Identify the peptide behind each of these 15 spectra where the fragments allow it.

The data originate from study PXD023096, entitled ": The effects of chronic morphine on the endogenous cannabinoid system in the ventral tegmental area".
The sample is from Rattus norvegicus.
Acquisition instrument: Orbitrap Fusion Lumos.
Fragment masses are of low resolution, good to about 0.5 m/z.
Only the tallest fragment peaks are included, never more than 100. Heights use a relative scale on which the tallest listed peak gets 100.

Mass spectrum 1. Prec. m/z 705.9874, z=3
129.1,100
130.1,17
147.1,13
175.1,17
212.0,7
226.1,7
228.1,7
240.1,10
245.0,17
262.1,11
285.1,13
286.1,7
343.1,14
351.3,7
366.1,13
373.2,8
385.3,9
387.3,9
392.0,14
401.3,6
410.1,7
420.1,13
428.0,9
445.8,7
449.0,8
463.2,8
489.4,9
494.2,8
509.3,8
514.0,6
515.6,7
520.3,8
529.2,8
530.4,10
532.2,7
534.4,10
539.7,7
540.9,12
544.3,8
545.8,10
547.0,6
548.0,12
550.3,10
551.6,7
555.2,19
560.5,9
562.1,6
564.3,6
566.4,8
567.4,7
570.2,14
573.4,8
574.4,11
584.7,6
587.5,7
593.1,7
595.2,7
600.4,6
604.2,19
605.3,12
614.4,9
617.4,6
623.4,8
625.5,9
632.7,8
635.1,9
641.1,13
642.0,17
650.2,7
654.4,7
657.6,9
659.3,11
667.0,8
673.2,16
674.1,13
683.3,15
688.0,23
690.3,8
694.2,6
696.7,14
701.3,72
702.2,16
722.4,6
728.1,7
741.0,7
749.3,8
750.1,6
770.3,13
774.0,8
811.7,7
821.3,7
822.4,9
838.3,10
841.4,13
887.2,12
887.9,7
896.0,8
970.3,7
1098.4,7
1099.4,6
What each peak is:
147.1 y1
262.1 y2
420.1 y4
604.2 y6
701.3 y7
749.3 y14²⁺
228.1 b2
343.1 b3
129.1 y1-H2O
245.0 y2-NH3
770.3 y8-H3PO4
841.4 y9-H3PO4
1098.4 y11-H3PO4
614.4 y12-H3PO4²⁺
774.0 y15-H3PO4²⁺
838.3 y16-H3PO4²⁺
896.0 y17-H3PO4²⁺
659.3 b12-H3PO4²⁺
702.2 y7 M+1
Possible identities:
  VKDEFTAEKEAS[Phospho]PPSSADK (confidence 99%)

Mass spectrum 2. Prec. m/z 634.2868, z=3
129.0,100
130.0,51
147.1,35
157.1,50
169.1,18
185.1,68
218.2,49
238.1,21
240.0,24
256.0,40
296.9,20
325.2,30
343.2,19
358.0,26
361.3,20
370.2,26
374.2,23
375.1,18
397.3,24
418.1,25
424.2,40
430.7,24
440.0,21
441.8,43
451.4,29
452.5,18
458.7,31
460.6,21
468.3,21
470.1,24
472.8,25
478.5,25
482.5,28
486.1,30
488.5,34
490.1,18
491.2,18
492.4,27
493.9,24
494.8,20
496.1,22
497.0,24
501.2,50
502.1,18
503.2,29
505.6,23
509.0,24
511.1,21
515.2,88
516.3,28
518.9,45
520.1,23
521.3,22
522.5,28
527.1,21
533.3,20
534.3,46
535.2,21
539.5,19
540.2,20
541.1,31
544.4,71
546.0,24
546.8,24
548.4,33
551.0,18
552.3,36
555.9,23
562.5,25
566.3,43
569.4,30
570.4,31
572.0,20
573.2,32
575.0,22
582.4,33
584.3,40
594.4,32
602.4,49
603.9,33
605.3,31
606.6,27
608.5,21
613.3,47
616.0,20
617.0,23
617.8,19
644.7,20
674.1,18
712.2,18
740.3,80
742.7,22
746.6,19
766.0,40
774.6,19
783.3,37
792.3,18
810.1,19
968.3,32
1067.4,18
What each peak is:
147.1 y1
218.2 y2
515.2 y5
1067.4 y10
534.3 y10²⁺
605.3 y17³⁺
185.1 b2
256.0 b3
343.2 b4
570.4 b6
129.0 y1-H2O
584.3 y6-H3PO4
783.3 y8-H3PO4
424.2 b5-H2O
552.3 b6-H2O
397.3 b9-H3PO4²⁺
644.7 b13-H3PO4²⁺
157.1 a2
418.1 y4 or b8²⁺
516.3 y5 M+1
Possible identities:
  SPASVKS[Phospho]PGEAKS[Phospho]PAEAK (confidence 95%)

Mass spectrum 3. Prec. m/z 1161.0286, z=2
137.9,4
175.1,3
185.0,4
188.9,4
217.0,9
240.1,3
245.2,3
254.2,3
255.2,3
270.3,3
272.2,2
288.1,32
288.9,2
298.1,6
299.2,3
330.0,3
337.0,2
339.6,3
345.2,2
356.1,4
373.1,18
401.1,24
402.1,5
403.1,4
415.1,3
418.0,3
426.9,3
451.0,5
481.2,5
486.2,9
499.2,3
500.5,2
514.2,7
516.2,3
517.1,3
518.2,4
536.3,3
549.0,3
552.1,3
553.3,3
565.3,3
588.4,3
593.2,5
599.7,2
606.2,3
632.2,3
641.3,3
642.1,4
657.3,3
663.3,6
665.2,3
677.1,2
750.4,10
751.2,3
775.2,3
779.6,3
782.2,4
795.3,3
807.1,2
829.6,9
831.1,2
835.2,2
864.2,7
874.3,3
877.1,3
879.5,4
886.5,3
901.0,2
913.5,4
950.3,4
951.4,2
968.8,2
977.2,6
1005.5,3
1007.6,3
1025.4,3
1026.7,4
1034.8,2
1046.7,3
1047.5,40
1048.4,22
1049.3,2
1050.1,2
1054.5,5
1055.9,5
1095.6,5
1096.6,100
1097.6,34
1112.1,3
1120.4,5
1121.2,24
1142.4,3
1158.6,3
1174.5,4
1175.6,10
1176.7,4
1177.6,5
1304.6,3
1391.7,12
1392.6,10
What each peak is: none
Possible identities: none found

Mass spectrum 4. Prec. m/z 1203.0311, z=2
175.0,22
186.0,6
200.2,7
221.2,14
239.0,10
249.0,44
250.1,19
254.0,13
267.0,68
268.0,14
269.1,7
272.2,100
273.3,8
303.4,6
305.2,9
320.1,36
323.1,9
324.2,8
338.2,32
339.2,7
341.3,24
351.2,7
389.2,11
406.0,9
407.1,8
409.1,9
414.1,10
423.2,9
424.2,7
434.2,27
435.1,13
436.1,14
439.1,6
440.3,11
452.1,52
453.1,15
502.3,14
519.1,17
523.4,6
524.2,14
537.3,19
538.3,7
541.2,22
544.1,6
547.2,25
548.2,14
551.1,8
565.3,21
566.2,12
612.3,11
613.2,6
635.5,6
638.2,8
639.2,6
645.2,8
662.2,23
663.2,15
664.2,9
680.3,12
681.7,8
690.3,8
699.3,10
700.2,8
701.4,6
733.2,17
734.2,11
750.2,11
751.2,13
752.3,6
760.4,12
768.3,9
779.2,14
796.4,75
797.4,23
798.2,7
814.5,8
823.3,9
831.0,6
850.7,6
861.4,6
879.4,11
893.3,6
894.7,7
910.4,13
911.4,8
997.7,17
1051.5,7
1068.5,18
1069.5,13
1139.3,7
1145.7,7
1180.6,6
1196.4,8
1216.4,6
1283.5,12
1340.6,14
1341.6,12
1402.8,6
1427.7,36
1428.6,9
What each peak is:
175.0 y1
272.2 y2
439.1 y3
538.3 y4
797.4 y7
267.0 b2
338.2 b3
452.1 b4
565.3 b5
680.3 b6
751.2 b7
879.4 b8
341.3 y3-H3PO4
440.3 y4-H3PO4
541.2 y5-H3PO4
612.3 y6-H3PO4
699.3 y7-H3PO4
796.4 y8-H3PO4
910.4 y9-H3PO4
1068.5 y11-H3PO4
1340.6 y14-H3PO4
1427.7 y15-H3PO4
249.0 b2-H2O
320.1 b3-H2O
434.2 b4-H2O
547.2 b5-H2O
861.4 b8-H2O
239.0 a2
537.3 a5
453.1 b4 M+1
613.2 y6-H3PO4 M+1
752.3 b7 M+1
798.2 y7 M+1
911.4 y9-H3PO4 M+1
1341.6 y14-H3PO4 M+1
1428.6 y15-H3PO4 M+1
Possible identities:
  EHANIDAQSGSQASNPSATVS[Phospho]PR with an M+1 precursor (confidence 98%)

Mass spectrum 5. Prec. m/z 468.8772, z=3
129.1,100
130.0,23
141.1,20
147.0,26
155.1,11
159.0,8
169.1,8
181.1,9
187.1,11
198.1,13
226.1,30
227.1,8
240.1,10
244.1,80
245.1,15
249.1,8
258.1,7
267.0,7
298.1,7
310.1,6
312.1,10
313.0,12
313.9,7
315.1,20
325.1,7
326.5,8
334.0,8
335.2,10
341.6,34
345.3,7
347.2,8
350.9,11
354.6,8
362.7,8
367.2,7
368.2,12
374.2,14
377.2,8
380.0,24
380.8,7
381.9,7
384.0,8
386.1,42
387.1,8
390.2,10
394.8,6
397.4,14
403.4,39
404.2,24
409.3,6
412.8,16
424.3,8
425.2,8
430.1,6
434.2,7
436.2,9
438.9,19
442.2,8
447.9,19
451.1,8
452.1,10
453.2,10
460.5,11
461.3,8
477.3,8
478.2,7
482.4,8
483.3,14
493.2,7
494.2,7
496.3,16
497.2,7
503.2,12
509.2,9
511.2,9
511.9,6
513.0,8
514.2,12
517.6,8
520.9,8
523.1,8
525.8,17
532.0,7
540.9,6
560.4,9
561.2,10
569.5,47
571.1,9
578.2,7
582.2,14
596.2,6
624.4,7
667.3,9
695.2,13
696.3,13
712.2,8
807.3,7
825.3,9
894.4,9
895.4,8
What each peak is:
147.0 y1
244.1 y2
315.1 y3
386.1 y4
514.2 y5
667.3 y11²⁺
187.1 b2
129.1 y1-H2O
226.1 y2-H2O
298.1 y3-NH3
368.2 y4-H2O
384.0 b4-H3PO4
513.0 b5-H3PO4
159.0 a2
387.1 y4 M+1
Possible identities:
  ADS[Phospho]KES[Phospho]LKAAPK (confidence 99%)

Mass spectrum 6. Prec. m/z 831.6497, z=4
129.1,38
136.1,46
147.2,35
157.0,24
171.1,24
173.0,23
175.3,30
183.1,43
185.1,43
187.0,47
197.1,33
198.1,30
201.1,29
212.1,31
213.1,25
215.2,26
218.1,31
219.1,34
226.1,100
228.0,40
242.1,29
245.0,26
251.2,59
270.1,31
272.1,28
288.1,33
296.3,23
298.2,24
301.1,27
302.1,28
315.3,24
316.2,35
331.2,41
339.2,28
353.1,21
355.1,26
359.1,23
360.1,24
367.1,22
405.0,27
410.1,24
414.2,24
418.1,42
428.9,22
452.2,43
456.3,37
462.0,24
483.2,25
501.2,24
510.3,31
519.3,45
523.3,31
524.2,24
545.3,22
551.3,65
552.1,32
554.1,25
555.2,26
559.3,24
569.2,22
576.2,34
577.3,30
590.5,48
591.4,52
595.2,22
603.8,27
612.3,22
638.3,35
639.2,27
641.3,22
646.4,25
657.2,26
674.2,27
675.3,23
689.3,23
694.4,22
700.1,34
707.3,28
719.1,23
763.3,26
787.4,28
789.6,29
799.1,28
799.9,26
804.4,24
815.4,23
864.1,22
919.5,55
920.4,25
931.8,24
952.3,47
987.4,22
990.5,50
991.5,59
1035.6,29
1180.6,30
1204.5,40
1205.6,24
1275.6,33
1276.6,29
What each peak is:
147.2 y1
218.1 y2
331.2 y3
418.1 y4
576.2 y6
804.4 y8
919.5 y9
990.5 y10
1204.5 y12
1275.6 y13
251.2 b2
452.2 b4
551.3 b5
638.3 b6
201.1 y2-NH3
787.4 y8-NH3
707.3 b7-H3PO4
952.3 b10-H3PO4
1180.6 b12-H3PO4
763.3 b15-H3PO4²⁺
552.1 b5 M+1
920.4 y9 M+1
1205.6 y12 M+1
1276.6 y13 M+1
Possible identities:
  HLSNVSS[Phospho]TGSIDMVDSPQLATLADEVSASLAK (confidence 25%)
  HLSNVS[Phospho]STGSIDMVDSPQLATLADEVSASLAK (confidence 25%)
  HLSNVSST[Phospho]GSIDMVDSPQLATLADEVSASLAK (confidence 25%)
  HLSNVSSTGS[Phospho]IDMVDSPQLATLADEVSASLAK (confidence 15%)
The fragments leave the site open.

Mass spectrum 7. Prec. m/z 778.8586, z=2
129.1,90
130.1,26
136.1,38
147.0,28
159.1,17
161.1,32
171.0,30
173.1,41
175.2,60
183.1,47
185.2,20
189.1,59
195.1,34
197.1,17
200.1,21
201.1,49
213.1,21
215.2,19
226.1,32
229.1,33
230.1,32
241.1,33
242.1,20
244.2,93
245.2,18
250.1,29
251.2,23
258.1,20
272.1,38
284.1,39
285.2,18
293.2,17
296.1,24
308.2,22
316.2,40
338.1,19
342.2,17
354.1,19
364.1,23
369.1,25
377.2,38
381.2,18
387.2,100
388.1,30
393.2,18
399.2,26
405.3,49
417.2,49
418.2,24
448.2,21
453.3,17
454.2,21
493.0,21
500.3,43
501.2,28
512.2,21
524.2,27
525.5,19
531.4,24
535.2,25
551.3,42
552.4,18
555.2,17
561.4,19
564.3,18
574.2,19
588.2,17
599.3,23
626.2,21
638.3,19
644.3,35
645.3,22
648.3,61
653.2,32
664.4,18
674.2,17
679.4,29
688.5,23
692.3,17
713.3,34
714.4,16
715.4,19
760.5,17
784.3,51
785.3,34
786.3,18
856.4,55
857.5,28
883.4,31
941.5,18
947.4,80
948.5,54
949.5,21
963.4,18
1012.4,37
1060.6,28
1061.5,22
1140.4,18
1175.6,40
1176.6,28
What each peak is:
147.0 y1
250.1 y2
387.2 y3
500.3 y4
599.3 y5
713.3 y6
784.3 y7
947.4 y8
1060.6 y9
1175.6 y10
129.1 y1-H2O
369.1 y3-H2O
171.0 b2-H3PO4
284.1 b3-H3PO4
364.1 b3-H2O
399.2 b4-H3PO4
512.2 b5-H3PO4
241.1 a2
354.1 a3
136.1 imm Y
388.1 y3 M+1
714.4 y6 M+1
948.5 y8 M+1
1061.5 y9 M+1
1176.6 y10 M+1
Possible identities:
  TS[Phospho]LDLYANVIHCK (confidence 70%)
  T[Phospho]SLDLYANVIHCK (confidence 25%)
The fragments leave the site open.

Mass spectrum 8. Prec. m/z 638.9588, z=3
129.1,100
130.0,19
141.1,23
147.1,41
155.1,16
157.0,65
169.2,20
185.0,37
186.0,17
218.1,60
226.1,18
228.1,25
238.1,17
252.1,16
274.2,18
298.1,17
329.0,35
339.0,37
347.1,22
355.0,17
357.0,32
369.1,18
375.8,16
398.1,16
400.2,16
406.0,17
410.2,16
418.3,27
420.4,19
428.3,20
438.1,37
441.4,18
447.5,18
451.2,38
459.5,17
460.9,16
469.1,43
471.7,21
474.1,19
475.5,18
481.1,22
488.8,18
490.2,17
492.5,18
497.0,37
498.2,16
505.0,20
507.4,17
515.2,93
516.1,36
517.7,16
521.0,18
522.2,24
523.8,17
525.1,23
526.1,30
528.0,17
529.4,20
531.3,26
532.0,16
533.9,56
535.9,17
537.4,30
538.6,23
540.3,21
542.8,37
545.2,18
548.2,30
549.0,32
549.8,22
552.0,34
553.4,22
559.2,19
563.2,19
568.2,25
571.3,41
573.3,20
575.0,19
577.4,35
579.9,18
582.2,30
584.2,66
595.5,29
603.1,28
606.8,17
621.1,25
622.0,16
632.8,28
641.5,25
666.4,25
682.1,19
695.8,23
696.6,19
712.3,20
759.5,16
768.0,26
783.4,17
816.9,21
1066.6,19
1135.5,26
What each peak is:
147.1 y1
218.1 y2
347.1 y3
418.3 y4
515.2 y5
682.1 y6
517.7 b10²⁺
553.4 b11²⁺
129.1 y1-H2O
584.2 y6-H3PO4
712.3 y7-H3PO4
783.4 y8-H3PO4
238.1 b3-H3PO4
339.0 b4-H3PO4
438.1 b5-H3PO4
375.8 b8-H3PO4²⁺
469.1 b10-H3PO4²⁺
577.4 y12-H3PO4²⁺ or y17-H2O³⁺
516.1 y5 M+1
Possible identities:
  S[Phospho]PATVKSPGEAKS[Phospho]PAEAK (confidence 80%)
  SPAT[Phospho]VKSPGEAKS[Phospho]PAEAK (confidence 20%)
The fragments leave the site open.

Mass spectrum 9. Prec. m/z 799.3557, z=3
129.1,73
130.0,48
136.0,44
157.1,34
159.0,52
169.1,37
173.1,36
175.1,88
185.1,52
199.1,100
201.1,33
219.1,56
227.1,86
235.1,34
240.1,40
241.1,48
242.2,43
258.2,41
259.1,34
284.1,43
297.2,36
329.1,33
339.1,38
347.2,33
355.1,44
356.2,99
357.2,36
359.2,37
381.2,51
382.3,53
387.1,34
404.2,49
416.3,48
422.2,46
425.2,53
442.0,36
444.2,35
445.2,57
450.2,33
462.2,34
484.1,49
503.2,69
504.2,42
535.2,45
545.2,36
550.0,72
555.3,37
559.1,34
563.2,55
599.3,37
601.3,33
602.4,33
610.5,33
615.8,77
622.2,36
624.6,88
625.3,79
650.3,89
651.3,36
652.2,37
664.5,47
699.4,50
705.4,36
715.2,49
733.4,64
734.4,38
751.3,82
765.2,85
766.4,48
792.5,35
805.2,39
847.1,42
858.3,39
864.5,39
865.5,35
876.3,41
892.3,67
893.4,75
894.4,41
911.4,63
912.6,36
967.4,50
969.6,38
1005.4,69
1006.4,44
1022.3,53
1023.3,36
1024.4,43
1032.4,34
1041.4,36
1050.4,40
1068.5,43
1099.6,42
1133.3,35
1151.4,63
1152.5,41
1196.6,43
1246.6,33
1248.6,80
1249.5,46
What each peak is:
175.1 y1
404.2 y3
503.2 y4
650.3 y5
765.2 y6
893.4 y7
1022.3 y8
1151.4 y9
715.2 y11²⁺
185.1 b2
450.2 b5
563.2 b6
751.3 b8
864.5 b9
967.4 b10
484.1 b10²⁺
651.3 y5 M+1
766.4 y6 M+1
894.4 y7 M+1
1023.3 y8 M+1
1152.5 y9 M+1
Possible identities:
  ALGAHLTSICT[Phospho]PEEQDFVNDR (confidence 98%)

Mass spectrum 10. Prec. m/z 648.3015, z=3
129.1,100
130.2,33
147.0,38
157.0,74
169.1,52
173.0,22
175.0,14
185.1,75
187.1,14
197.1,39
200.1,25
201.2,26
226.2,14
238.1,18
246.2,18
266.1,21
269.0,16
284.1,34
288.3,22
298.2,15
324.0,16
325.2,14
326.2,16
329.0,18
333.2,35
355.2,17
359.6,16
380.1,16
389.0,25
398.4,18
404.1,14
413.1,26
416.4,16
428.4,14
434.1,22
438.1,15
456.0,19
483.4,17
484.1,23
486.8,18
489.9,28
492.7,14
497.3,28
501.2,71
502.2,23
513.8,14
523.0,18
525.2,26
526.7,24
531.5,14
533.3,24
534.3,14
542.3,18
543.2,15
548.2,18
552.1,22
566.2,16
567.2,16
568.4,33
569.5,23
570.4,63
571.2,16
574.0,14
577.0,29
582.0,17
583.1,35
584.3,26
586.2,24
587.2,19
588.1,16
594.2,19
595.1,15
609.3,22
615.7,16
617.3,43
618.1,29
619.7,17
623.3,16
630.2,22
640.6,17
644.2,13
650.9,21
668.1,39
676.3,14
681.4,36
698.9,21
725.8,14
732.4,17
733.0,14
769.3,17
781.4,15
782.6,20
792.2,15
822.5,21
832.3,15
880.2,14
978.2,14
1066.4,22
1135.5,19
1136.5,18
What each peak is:
147.0 y1
246.2 y2
333.2 y3
404.1 y4
501.2 y5
668.1 y6
583.1 y11²⁺
185.1 b2
284.1 b3
413.1 b4
129.1 y1-H2O
769.3 y8-H3PO4
617.3 y12-H3PO4²⁺
681.4 y13-H3PO4²⁺
594.2 b6-H2O
157.0 a2
525.2 b11-H3PO4²⁺ or y10-H2O²⁺
615.7 precursor-H3PO4³⁺
502.2 y5 M+1
Possible identities:
  SPVEAKS[Phospho]PAEAKS[Phospho]PASVK (confidence 99%)

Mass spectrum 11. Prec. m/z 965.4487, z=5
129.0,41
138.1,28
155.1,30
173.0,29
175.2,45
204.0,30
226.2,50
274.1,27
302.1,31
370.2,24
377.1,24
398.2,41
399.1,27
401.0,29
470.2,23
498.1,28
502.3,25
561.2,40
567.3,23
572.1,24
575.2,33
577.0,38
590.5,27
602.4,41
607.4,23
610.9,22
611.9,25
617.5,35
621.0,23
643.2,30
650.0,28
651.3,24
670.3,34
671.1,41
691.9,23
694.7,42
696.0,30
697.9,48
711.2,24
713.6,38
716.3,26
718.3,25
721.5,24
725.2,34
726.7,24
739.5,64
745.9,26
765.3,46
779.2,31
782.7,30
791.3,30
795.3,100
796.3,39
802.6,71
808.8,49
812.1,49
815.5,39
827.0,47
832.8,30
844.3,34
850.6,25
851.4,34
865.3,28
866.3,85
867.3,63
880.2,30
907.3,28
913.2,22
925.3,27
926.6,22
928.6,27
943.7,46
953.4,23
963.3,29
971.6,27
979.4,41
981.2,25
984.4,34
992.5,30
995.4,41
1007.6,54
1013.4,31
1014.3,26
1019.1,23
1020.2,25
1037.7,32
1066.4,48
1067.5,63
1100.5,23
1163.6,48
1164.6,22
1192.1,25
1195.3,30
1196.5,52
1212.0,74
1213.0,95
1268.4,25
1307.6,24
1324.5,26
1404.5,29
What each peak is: none
Possible identities: not identified

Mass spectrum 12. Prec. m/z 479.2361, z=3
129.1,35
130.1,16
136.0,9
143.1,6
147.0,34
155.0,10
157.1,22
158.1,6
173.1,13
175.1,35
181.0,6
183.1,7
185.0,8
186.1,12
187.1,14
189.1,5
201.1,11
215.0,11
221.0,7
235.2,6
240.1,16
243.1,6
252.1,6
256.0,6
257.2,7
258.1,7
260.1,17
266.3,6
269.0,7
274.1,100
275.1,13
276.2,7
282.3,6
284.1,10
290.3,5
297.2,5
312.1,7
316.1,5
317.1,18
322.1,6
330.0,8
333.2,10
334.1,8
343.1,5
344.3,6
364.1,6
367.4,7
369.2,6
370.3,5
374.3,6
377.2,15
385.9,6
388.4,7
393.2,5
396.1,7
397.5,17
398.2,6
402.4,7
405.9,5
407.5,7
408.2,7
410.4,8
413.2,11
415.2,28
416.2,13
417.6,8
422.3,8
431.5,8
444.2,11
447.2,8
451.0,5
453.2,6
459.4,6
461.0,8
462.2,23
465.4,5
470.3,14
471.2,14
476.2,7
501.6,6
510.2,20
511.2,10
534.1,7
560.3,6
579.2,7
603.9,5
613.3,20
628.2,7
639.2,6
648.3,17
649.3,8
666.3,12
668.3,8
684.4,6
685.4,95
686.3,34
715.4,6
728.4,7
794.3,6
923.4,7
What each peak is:
175.1 y1
312.1 y2
413.2 y3
510.2 y4
201.1 b2
415.2 b4
579.2 y5-H3PO4
666.3 y6-H3PO4
923.4 y8-H3PO4
462.2 y8-H3PO4²⁺
284.1 b3-H2O
173.1 a2
274.1 a3
157.1 y1-H2O or y2²⁺
Possible identities:
  LSTLEKSS[Phospho]PTHR (confidence 90%)
  LSTLEKS[Phospho]SPTHR (confidence 5%)
The fragments leave the site open.

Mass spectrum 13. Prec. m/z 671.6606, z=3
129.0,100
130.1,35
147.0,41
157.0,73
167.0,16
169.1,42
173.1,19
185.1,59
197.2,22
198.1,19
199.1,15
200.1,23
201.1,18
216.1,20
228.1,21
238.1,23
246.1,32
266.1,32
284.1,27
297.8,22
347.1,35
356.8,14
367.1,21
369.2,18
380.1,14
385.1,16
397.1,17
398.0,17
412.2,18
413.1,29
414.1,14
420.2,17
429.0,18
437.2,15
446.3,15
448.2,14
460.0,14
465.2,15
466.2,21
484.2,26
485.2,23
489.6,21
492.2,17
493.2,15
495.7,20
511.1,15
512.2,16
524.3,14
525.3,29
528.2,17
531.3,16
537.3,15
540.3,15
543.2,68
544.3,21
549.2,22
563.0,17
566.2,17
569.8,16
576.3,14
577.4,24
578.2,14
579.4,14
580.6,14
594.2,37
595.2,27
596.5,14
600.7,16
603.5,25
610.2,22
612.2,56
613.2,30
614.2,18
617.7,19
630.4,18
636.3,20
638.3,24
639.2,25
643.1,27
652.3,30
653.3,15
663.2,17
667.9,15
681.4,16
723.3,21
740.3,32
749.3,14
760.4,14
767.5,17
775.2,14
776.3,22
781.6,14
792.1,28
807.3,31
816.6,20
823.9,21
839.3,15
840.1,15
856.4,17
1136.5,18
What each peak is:
147.0 y1
246.1 y2
347.1 y3
446.3 y4
543.2 y5
617.7 y11²⁺
185.1 b2
284.1 b3
413.1 b4
484.2 b5
652.3 b12²⁺
129.0 y1-H2O
228.1 y2-H2O
740.3 y7-H3PO4
167.0 b2-H2O
266.1 b3-H2O
466.2 b5-H2O
594.2 b6-H2O
603.5 b12-H3PO4²⁺
157.0 a2
385.1 a4
612.2 b6 or y6-H3PO4
639.2 precursor-H3PO4³⁺
544.3 y5 M+1
Possible identities:
  SPVEAKS[Phospho]PAEVKS[Phospho]PVTVK (confidence 90%)
  S[Phospho]PVEAKSPAEVKS[Phospho]PVTVK (confidence 10%)
The fragments leave the site open.

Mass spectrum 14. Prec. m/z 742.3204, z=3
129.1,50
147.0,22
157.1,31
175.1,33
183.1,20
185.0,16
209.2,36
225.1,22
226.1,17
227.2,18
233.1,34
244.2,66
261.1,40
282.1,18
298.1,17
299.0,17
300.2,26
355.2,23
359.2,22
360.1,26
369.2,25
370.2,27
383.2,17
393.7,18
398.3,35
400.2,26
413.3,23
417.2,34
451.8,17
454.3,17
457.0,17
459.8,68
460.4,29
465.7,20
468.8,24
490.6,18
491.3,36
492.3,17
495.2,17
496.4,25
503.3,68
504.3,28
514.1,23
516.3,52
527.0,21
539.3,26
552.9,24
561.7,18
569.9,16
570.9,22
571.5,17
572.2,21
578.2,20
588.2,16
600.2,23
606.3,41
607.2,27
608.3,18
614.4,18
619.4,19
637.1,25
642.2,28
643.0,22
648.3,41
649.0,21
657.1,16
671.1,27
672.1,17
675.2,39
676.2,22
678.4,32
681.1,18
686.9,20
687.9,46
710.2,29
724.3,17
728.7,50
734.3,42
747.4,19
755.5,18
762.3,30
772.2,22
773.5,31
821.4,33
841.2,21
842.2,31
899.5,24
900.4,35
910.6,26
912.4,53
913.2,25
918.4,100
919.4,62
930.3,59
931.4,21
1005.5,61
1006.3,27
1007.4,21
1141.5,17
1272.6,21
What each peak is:
147.0 y1
244.2 y2
491.3 y5
606.3 y6
734.3 y7
821.4 y8
918.4 y9
459.8 y9²⁺
648.3 y12²⁺
451.8 y13³⁺
675.2 y19³⁺
300.2 b3
600.2 b5
671.1 b6
772.2 b7
930.3 b9
465.7 b9²⁺
514.1 b10²⁺
570.9 b11²⁺
129.1 y1-H2O
370.2 y4-H2O
678.4 y14-H3PO4²⁺
185.0 b2-H2O
282.1 b3-H2O
912.4 b9-H2O
175.1 a2
913.2 b9-H2O M+1
931.4 b9 M+1
Possible identities:
  SDPYHATTGPLS[Phospho]PSKDCGSPK (confidence 55%)
  SDPYHATT[Phospho]GPLSPSKDCGSPK (confidence 40%)
The fragments leave the site open.

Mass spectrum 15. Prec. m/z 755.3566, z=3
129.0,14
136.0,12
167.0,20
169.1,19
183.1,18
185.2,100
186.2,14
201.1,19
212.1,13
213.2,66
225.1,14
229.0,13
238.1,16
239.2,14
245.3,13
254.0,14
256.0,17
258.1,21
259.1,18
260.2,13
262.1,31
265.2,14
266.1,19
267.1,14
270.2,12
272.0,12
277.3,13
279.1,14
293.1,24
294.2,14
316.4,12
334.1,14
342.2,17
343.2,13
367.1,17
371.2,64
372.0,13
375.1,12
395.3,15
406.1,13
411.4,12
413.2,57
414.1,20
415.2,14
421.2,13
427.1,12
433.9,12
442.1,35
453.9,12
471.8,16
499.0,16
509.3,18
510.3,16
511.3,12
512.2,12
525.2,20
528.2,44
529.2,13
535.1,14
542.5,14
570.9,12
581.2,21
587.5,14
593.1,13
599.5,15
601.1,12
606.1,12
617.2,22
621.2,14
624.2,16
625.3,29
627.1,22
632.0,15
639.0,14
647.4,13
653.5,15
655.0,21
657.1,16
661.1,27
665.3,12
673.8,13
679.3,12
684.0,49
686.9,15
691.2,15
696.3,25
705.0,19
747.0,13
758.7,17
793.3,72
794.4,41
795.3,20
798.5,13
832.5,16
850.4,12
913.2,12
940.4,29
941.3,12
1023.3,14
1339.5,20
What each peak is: none
Possible identities: unknown